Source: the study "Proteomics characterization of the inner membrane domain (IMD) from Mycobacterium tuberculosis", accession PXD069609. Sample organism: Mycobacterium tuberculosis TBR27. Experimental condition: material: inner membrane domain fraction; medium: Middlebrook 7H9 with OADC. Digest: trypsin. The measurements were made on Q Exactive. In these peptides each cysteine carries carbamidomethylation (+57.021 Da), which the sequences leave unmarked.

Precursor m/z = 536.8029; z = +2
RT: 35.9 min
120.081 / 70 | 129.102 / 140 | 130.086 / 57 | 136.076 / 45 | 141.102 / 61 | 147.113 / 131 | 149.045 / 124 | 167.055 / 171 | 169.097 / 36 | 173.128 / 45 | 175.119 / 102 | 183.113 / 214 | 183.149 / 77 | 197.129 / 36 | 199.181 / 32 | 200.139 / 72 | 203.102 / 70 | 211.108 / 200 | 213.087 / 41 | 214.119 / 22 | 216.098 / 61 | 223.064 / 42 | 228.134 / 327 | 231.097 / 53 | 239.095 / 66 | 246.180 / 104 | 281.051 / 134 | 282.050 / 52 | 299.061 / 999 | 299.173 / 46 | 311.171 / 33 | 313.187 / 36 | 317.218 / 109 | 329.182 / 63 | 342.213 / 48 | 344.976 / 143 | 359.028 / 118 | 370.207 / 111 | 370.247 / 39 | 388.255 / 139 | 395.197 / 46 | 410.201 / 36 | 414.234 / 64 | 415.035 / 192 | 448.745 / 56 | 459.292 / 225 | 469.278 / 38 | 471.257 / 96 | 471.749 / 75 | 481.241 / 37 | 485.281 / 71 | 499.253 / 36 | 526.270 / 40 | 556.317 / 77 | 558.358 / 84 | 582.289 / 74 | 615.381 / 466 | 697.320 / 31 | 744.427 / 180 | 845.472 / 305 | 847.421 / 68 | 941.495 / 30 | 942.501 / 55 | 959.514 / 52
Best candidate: LNTEGVAAAVK
Confidence in the match: 99%
Modified residues: none; Formula: C46H81N13O16; Theoretical neutral mass: 1071.5924 Da; Error: -1.1 ppm; Intensity explained: 48%; Cleavages seen: 10 of 10; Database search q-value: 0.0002; Protein's organism: Mycobacterium tuberculosis; Precursor neutral mass: 1071.591 Da
Peak labels:
615.381	y7
228.134	b2
845.472	y9
459.292	y5
211.108	b2-NH3
744.427	y8
129.102	y1-H2O
388.255	y4
147.113	y1
317.218	y3
246.180	y2
471.257	y10-H2O++
558.358	y6
471.749	y10-NH3++
200.139	a2
203.102	int TE-CO
414.234	y9-H2O++
329.182	b3
216.098	int NT
130.086	y1-NH3
231.097	int TE
959.514	y10
299.173	int GVAA
213.087	int TE-H2O
370.247	y4-H2O
313.187	int VAAA
311.171	b3-H2O
941.495	y10-H2O
214.119	int AAA